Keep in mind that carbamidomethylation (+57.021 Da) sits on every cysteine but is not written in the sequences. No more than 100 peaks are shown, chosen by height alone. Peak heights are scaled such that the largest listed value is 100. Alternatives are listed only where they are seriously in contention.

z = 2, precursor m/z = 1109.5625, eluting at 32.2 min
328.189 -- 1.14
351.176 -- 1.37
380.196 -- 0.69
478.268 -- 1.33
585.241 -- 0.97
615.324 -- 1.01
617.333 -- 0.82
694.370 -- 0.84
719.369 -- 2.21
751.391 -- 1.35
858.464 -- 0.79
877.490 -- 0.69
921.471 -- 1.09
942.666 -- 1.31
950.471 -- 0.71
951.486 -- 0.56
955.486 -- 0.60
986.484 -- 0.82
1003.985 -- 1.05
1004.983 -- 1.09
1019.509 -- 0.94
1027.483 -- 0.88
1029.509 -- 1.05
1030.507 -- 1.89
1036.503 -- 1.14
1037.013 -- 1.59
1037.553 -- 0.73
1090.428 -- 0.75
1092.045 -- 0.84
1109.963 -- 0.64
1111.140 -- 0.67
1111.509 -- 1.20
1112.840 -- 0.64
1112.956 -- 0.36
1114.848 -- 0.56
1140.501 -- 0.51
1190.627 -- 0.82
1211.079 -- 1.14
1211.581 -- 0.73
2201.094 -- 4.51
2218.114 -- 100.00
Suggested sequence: VLDIYDTQAGLGDKNHVMTK, 90%
Modifications: none
Monoisotopic mass: 2217.1100 Da
Precursor error: +0.2 ppm
Bond coverage: 7 of 19
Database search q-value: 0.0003
Residues the ladder does not order: V1-D3, I4-D6, T7-A9, G10-L11, G12-N15, V17-T19
Fragment annotation:
- 328.189: b_3
- 478.268: y_4
- 615.324: y_5
- 719.369: b_6
- 1019.509: b_9
- 1027.483: b_19-18^2+
- 1029.509: y_9
- 1036.503: b_19^2+
- 1037.013: b_19^2+ 13C
- 2218.114: prec

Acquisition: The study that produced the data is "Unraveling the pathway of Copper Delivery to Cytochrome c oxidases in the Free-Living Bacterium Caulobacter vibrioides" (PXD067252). The analysed material came from Caulobacter vibrioides NA1000. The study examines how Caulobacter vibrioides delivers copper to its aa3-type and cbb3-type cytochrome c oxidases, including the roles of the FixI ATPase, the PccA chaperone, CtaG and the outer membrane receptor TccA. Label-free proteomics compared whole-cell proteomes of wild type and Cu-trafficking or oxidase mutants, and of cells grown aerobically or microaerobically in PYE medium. Conditions of this sample: strain: NA1000; material: whole cells. Protease used: trypsin. The mass spectrometer used for acquisition was timsTOF Pro.